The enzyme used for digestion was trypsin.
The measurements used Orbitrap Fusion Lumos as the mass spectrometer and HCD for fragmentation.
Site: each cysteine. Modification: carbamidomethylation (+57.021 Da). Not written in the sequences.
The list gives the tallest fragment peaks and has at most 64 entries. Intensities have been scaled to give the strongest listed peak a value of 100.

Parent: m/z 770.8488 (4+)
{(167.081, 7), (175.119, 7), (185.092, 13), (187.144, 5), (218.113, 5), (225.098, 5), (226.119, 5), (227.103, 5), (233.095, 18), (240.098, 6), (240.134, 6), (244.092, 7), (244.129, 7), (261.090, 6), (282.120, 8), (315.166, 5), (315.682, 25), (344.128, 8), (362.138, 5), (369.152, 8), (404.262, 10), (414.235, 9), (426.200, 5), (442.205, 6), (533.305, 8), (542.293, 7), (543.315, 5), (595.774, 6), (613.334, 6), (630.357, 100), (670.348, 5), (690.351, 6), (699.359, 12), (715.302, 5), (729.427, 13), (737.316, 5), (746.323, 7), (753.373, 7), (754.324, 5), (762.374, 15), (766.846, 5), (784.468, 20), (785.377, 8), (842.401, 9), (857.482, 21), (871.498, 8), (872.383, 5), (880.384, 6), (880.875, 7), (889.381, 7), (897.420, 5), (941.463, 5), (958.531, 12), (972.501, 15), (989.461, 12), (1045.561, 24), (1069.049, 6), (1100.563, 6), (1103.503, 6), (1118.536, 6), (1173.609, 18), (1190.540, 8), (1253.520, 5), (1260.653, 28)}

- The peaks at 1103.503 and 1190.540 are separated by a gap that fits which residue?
  The observed gap, 87.037, agrees with the residue mass of serine (S), 87.032.

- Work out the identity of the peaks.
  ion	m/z
b9	989.461
b4	414.235
b8	842.401
b11	1190.540
b7	785.377
y17 2+	889.381
b5	542.293
y17-NH3 2+	880.875
y14 2+	746.323
b2	244.129
b11 2+	595.774
b25 3+	880.384
y4	442.205
b10	1103.503
b2-H2O	226.119
y14-H2O 2+	737.316
b2-NH3	227.103
y2	218.113
y7	715.302
b3	315.166
b6	670.348
y12	1253.520

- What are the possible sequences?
  KDAVQQDGFNSLNTAHTTENHGTGN(deam)HSAQ - 0.85; alternatively KDAVQQDGFNSLNTAHTTEN(deam)HGTGNHSAQ - 0.10
These differ only in where the modification sits.

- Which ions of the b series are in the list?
  b2, b3, b4, b5, b6, b7, b8, b9, b10, b11 and b25.

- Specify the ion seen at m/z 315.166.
  The signal at m/z 315.166 is annotated b3: the first 3 residues (KDA), charge 1+.

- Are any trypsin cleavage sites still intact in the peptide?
  n = 1; after K1.

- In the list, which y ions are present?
  y2, y4, y7, y12, y14 and y17.